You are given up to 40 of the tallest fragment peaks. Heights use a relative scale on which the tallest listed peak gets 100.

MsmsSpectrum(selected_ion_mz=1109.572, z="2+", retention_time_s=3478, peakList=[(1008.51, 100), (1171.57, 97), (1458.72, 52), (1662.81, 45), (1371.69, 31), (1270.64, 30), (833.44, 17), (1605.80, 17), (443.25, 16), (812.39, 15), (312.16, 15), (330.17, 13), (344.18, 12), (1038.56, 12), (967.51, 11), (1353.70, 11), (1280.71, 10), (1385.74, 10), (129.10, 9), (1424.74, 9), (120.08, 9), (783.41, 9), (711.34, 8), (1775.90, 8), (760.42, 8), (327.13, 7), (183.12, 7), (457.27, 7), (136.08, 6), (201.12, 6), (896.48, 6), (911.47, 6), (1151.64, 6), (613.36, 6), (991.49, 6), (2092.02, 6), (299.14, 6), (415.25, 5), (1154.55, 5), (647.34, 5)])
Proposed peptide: VTELLGFSTVYPVTGQTYSR
ID confidence: confident
Competing matches: nothing close
Molecular formula: C101H156N24O32
Explained intensity: 79%
Bond coverage: 13 of 19
Order not shown by the fragments: V1-T2, G15-R20
Peak identities:
* 1008.51 = y9
* 1171.57 = y10
* 1458.72 = y13
* 1662.81 = y15
* 1371.69 = y12
* 1270.64 = y11
* 1605.80 = y14
* 443.25 = b4
* 812.39 = y7
* 312.16 = b3-18
* 330.17 = b3
* 344.18 = int. TEL
* 120.08 = imm F
* 711.34 = y6
* 1775.90 = y16
* 760.42 = b7
* 457.27 = int. TELL
* 136.08 = imm Y
* 201.12 = b2
* 911.47 = y8
* 613.36 = b6
* 991.49 = y9-17
* 415.25 = a4
* 1154.55 = y10-17

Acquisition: The proteins were cleaved with trypsin.